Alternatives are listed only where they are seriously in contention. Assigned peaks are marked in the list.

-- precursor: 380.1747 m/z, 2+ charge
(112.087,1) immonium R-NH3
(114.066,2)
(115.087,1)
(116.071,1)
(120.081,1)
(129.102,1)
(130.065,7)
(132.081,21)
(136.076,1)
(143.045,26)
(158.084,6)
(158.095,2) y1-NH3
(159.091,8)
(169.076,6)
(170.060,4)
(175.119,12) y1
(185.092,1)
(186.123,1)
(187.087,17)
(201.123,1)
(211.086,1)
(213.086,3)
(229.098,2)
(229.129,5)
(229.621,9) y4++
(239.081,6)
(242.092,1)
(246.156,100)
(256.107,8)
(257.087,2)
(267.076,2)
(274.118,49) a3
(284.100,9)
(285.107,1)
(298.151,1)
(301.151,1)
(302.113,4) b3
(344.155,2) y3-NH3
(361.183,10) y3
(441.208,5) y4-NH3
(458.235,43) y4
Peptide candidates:
1. (+26)-MGSPEGR (confidence 75%)
Neutral mass: 758.335 Da

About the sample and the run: Species of origin: Homo sapiens. Recorded for this sample: extract: 3-10 kDa ultrafiltration fraction. The proteins had been digested by trypsin. Which instrument and fragmentation? Orbitrap Fusion Lumos and HCD.